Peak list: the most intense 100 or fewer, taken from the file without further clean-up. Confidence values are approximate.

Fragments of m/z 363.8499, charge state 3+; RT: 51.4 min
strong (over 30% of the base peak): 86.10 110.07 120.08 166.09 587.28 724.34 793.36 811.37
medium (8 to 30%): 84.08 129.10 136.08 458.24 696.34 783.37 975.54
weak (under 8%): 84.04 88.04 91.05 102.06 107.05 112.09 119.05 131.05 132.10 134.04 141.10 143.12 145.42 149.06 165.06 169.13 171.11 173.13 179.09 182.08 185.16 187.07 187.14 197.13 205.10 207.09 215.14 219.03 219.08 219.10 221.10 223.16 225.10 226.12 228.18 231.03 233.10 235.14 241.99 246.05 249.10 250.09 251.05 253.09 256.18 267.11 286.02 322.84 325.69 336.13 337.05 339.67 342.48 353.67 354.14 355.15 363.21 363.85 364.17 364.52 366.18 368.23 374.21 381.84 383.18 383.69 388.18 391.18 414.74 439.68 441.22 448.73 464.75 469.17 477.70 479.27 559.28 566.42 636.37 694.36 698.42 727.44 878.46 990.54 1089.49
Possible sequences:
* RVSDEHSLF (0.99)
Calculated monoisotopic mass: 1088.5251 Da; Precursor mass error: +2.6 ppm; Share of listed intensity explained: 74%; Bond coverage: 6 of 8; Taxon: Homo sapiens; Residues the ladder does not order: R1-V2, S3-D4
Assigned peaks:
ion	m/z
immonium E-H2O	84.04
immonium L/I	86.10
immonium D	88.04
immonium E	102.06
immonium H	110.07
immonium R-NH3	112.09
b2-NH3++	120.08
y1	166.09
internal HS-H2O	207.09
internal HS	225.10
a2	228.18
internal EH-H2O	249.10
b2	256.18
internal EH	267.11
internal EHS-H2O	336.13
b6-H2O++	353.67
internal EHS	354.14
internal EHS isotope	355.15
b4	458.24
a5	559.28
b5	587.28
a6	696.34
b6	724.34
a7	783.37
b7-H2O	793.36
b7	811.37

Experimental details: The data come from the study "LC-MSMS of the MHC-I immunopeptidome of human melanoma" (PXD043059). Material from Homo sapiens was analysed. These are peptides measured without any protease digest. Instrument of acquisition: orbitrap.